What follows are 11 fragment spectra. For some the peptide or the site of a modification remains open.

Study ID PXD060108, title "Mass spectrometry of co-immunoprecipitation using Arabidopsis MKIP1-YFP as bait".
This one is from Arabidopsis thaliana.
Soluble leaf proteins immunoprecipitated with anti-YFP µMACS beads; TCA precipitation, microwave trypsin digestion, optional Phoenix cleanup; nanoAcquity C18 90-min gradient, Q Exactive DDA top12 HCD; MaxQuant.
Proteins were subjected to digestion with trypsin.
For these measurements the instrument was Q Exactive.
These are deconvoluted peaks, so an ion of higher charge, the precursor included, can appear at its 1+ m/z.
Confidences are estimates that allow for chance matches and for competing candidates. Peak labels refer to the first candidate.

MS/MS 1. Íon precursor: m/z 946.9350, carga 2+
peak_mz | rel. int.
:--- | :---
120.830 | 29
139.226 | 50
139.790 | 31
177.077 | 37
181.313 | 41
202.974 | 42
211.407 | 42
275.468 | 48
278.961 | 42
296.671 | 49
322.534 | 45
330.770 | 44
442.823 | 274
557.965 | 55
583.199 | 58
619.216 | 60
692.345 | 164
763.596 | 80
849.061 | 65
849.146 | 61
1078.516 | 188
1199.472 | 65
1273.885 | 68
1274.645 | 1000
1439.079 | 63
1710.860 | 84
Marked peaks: 692.345 is y6, 1078.516 is y10, 1274.645 is y12 +PV, 619.216 is b6
Candidates:
1) STEDGEPVAESVTESDLK	60%
2) other	40%

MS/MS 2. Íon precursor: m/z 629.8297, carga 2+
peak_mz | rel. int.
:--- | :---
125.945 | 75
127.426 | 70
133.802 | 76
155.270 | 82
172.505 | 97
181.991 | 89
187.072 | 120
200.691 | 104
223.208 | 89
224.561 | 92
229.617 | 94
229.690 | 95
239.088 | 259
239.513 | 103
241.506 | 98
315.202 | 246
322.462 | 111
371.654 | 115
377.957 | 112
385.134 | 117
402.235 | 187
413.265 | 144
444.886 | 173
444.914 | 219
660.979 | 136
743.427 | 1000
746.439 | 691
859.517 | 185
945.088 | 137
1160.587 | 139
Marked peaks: 315.202 is y3 +PAK, 402.235 is y4 +S, 743.427 is y7 +LEV, 187.072 is b2 +DA, 385.134 is b4-H2O
Candidates:
1) DATDILEVSPAK	90%
Error: -0.3 ppm
Bonds covered: 4 of 11

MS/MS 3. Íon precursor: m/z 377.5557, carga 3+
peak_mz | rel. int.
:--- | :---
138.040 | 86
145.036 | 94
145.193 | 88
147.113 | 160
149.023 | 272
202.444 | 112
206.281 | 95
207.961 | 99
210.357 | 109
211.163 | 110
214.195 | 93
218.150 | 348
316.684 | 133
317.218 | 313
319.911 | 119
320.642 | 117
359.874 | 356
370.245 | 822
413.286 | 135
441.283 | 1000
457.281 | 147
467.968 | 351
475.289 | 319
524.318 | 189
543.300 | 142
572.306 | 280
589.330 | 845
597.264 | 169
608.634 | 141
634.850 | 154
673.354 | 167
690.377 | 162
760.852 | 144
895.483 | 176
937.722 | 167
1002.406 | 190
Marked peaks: 147.113 is y1 +K, 218.150 is y2 +A, 317.218 is y3 +V, 475.289 is y5 +GT, 589.330 is y6 +N, 690.377 is y7 +T, 370.245 is b4, 441.283 is b5 +A, 457.281 is y5-H2O, 572.306 is y6-NH3, 673.354 is y7-NH3, 524.318 is b6-H2O, 413.286 is a5
Candidates:
1) KAVAATNGTVAK	99%
Error: -0.2 ppm
Bonds covered: 7 of 11

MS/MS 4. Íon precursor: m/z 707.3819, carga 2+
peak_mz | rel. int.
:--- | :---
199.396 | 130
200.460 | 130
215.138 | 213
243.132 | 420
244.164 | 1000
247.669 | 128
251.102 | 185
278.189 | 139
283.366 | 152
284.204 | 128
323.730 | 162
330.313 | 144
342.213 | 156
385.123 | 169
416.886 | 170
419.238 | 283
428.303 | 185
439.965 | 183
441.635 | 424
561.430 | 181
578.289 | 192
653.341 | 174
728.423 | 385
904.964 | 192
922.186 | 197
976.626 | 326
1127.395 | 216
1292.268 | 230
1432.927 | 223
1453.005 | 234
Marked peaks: 244.164 is y2 +PK, 728.423 is y7, 243.132 is b2 +LE, 215.138 is a2
Candidates:
1) LETNEVNGVTLPK	90%
Error: -1.3 ppm
Bonds covered: 3 of 12

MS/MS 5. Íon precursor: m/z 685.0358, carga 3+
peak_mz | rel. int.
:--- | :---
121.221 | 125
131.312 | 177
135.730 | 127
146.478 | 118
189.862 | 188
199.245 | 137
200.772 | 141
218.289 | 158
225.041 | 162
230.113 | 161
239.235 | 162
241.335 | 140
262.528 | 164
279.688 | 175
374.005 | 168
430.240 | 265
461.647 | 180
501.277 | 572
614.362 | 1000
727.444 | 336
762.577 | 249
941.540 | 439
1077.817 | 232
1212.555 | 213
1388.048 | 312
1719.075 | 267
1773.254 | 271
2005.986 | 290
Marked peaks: 430.240 is y4, 501.277 is y5 +A, 614.362 is y6 +I, 727.444 is y7 +L, 941.540 is y9 +DV, 230.113 is b2 +TQ
Candidates:
1) TQLENLEQGVDVLIATPGR	90%
Error: +0.2 ppm
Bonds covered: 6 of 18

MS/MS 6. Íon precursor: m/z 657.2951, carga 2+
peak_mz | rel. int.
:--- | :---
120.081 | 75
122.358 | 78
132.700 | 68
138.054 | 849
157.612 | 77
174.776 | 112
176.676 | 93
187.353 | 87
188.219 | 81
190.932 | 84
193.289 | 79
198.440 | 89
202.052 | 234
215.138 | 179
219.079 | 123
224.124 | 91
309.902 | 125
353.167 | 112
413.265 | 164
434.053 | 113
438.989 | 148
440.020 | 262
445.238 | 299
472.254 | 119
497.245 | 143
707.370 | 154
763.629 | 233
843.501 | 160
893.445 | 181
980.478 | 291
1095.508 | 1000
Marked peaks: 707.370 is y6, 893.445 is y7 +W, 980.478 is y8 +S, 1095.508 is y9 +D, 219.079 is b2 +AM[Oxidation], 120.081 is immonium F
Candidates:
1) AM[Oxidation]DSWNGFLEK	90%
Error: -0.1 ppm
Bonds covered: 4 of 10

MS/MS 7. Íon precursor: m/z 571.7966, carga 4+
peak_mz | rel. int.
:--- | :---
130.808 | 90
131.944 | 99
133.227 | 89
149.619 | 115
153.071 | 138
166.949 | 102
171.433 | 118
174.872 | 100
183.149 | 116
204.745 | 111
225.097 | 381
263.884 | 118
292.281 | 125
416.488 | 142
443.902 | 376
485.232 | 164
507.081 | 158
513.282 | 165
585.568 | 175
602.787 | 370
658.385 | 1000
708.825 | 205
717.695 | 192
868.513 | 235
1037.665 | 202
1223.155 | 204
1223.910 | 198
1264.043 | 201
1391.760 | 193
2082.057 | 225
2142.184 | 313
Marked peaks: 658.385 is y6, 225.097 is b2 +SH, 602.787 is b12++, 708.825 is b14++ +PD
Candidates:
1) SHSVSGDLHGVQPDPIAADILR	60%
2) other	40%

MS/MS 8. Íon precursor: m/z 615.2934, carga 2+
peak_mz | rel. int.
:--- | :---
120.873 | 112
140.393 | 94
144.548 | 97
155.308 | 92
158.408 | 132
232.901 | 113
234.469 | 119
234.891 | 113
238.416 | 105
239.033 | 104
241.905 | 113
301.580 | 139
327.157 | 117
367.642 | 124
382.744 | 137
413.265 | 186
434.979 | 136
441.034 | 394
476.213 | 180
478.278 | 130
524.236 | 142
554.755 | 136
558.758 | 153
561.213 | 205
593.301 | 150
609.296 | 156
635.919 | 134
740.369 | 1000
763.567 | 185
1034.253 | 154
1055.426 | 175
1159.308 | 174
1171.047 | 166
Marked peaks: 478.278 is y4, 593.301 is y5 +D, 740.369 is y6 +F
Candidates:
1) SDTSVFDVFGR	90%
Error: -0.1 ppm
Bonds covered: 3 of 10

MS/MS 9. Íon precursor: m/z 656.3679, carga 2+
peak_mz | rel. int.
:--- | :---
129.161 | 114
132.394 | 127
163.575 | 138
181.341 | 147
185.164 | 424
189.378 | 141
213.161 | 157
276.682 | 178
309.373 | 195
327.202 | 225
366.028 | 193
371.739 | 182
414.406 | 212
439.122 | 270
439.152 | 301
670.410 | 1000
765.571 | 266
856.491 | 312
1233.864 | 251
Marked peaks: 670.410 is y6, 856.491 is y7 +W, 213.161 is b2 +LV, 327.202 is b3 +N, 185.164 is a2
Candidates:
1) LVNEWPVDVIK	90%
Error: -1.7 ppm
Bonds covered: 4 of 10

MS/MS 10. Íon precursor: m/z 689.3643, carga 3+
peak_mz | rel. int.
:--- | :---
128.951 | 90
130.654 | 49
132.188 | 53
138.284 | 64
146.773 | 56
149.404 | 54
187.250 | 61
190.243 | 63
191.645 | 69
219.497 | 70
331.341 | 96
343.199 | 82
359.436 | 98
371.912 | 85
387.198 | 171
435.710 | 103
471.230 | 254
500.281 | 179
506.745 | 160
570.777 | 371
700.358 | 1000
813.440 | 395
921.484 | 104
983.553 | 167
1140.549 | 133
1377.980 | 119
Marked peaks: 387.198 is y3 +PDR, 500.281 is y4 +L, 700.358 is y6 +AE, 813.440 is y7 +L, 983.553 is y9 +GL, 1140.549 is b12
Candidates:
1) TPITEEQAAAAGLLAELPDR	90%
Error: +0.9 ppm
Bonds covered: 6 of 19
From protein: U-box domain-containing protein 44 (PUB44, Q9LM76)
Species: Arabidopsis thaliana

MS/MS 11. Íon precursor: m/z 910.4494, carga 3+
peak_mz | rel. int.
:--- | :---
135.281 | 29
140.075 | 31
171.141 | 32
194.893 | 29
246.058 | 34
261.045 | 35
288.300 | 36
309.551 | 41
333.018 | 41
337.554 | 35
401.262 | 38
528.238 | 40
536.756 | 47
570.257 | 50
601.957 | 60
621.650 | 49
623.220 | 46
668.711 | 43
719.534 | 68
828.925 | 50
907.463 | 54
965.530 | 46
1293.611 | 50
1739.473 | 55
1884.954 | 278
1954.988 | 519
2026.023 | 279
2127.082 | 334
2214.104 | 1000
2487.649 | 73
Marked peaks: 1954.988 is y20, 2026.023 is y21 +A, 2127.082 is y22 +T, 2214.104 is y23 +S
Candidates:
1) TEDGLSTAAAASGSTAVQSSPPTDRPVR	60%
2) other	40%